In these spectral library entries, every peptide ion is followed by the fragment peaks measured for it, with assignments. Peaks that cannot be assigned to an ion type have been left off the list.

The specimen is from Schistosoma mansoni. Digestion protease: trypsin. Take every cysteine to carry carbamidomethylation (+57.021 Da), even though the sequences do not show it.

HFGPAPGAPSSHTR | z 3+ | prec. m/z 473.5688
110.071:52 <immonium H>
120.081:25 <immonium F>
127.086:6 <GP-CO internal>
155.081:23 <GP internal>
158.091:5 <y1-NH3+>
175.119:42 <y1+>
225.098:5 <SH internal>
226.118:16 <GPA internal>
239.114:4 <HT internal>
257.139:16 <a2+>
276.165:6 <y2+>
285.134:27 <b2+>
324.145:10 <b3-H2O+>
342.155:8 <b3+>
413.224:6 <y3+>
482.250:14 <y4-H2O+>
500.256:20 <y4+>
510.245:49 <b5+>
569.278:5 <y5-H2O+>
570.263:4 <y5-NH3+>
587.289:55 <y5+>
636.324:7 <a7+>
664.320:24 <b7+>
666.330:5 <y6-H2O+>
667.318:9 <y6-NH3+>
684.341:100 <y6+>
707.360:7 <a8+>
735.353:7 <b8+>
755.379:8 <y7+>
812.398:19 <y8+>
909.452:14 <y9+>
Estimated confidence: firm, 99%

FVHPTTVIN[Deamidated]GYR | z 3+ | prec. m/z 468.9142
110.071:12 <immonium H>
112.087:2 <immonium R-NH3>
120.081:100 <immonium F>
136.076:18 <immonium Y>
158.092:5 <y1-NH3+>
173.128:4 <TV-CO internal>
175.118:15 <y1+>
201.123:4 <TV internal>
219.149:22 <a2+>
229.131:2 <b2-H2O+>
235.118:4 <HP internal>
247.143:3 <b2+>
366.191:3 <b3-H2O+>
384.202:14 <b3+>
395.203:14 <y3+>
493.204:4 <y4-NH3+>
510.230:18 <y4+>
623.313:6 <y5+>
665.343:3 <b6-H2O+>
683.350:2 <b6+>
Estimated confidence: firm, 99%

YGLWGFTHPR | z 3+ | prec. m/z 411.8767
110.071:22 <immonium H>
112.087:2 <immonium R-NH3>
120.081:41 <immonium F>
136.076:100 <immonium Y>
143.117:14 <GL-CO internal>
158.092:4 <y1-NH3+>
159.092:52 <immonium W>
171.112:2 <GL internal>
175.119:22 <y1+>
193.097:5 <a2+>
221.091:7 <b2+>
239.113:2 <TH internal>
244.108:4 <WG internal>
272.171:29 <y2+>
409.231:8 <y3+>
510.277:14 <y4+>
657.347:7 <y5+>
697.341:4 <y6-NH3+>
714.368:37 <y6+>
900.447:9 <y7+>
Estimated confidence: firm, 99%